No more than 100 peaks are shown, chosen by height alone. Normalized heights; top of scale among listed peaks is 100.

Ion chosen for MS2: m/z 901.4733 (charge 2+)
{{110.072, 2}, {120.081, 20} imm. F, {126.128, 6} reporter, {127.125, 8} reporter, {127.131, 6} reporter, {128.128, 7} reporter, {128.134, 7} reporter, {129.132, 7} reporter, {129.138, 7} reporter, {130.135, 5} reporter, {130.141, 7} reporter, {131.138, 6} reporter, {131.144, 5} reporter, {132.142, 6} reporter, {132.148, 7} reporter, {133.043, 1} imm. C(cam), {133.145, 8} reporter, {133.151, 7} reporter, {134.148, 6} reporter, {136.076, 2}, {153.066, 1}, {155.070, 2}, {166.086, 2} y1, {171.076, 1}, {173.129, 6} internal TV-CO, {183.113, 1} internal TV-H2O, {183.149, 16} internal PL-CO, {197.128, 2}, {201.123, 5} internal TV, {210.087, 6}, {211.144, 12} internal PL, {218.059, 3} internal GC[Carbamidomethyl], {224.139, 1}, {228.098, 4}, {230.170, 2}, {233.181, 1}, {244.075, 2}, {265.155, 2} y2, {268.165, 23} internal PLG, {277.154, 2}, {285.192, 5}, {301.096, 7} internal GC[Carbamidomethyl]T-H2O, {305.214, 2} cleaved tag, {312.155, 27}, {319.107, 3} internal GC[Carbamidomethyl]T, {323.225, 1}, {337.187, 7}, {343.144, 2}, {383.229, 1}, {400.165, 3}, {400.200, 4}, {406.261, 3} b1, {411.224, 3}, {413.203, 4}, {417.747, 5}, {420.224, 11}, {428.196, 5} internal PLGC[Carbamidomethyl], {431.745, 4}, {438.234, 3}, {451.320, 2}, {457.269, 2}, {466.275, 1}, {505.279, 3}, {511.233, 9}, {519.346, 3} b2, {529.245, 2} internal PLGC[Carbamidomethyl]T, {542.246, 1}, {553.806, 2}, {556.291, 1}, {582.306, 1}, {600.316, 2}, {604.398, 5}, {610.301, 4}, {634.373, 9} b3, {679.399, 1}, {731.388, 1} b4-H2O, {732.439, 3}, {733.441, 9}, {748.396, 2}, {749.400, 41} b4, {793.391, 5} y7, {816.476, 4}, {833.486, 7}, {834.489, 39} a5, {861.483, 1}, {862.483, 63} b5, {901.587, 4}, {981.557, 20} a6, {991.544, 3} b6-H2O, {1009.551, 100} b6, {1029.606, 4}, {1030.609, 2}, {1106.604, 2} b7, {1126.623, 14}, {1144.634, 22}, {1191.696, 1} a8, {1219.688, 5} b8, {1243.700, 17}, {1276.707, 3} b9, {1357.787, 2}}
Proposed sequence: [TMTpro]-TLDDLFPLGC[Carbamidomethyl]TVF - high
Modifications: a TMTpro tag on the N-terminus and carbamidomethylation on C10
Monoisotopic mass: 1800.9293 Da
Mass error: +1.5 ppm
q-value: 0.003
Protein: 5'-3' exoribonuclease 1 (XRN1, A0A9F2WEV4)
Protein positions: 830-842
Protein's organism: Python bivittatus
Measured neutral mass: 1800.932 Da
Termini: one end was not made by the enzyme
Order taken from the database: C10-T11

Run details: Derived from Python bivittatus. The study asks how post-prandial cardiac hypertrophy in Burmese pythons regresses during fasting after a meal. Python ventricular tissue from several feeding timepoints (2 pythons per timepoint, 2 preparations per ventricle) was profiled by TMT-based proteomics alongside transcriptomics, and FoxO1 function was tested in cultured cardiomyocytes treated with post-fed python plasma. Sample conditions: material: heart ventricle tissue; mixed: pooled feeding timepoints (TMT multiplex). The protease used was trypsin. MS used: Q Exactive HF-X. The software merged each recognised isotope cluster into one peak at charge 1.